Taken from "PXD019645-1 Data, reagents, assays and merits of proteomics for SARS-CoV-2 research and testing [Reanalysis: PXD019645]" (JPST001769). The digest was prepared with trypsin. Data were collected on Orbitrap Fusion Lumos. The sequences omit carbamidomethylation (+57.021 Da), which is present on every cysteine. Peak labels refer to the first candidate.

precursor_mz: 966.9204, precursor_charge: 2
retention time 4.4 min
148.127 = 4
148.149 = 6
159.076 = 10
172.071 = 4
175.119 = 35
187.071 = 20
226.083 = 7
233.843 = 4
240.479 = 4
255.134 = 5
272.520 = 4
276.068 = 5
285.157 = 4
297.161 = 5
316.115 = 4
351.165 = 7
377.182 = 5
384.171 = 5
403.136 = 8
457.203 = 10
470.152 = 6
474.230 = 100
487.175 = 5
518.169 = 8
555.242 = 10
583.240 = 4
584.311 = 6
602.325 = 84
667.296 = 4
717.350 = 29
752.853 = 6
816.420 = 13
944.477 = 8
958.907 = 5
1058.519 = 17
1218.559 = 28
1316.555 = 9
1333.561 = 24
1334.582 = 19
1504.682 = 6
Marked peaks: 175.12 [y1]; 377.18 [y3]; 474.23 [y4]; 602.33 [y5]; 717.35 [y6]; 816.42 [y7]; 944.48 [y8]; 1058.52 [y9]; 1218.56 [y10]; 667.30 [y11(2+)]; 187.07 [b2]; 316.12 [b3]; 487.18 [b5]; 457.20 [y4-NH3]; 584.31 [y5-H2O]; 1316.56 [y11-NH3]; 470.15 [b5-NH3]; 583.24 [b6-NH3]; 159.08 [a2]; 172.07 [NG internal]; 285.16 [NGI internal]; 403.14 [CNQ internal]; 518.17 [DCNQ internal]
Rank 1: GEENGIDCNQVDKPSDR
Est. probability: 0.99
Mass error: -0.9 ppm; Explained intensity: 77%; Cleavages seen: 13 of 16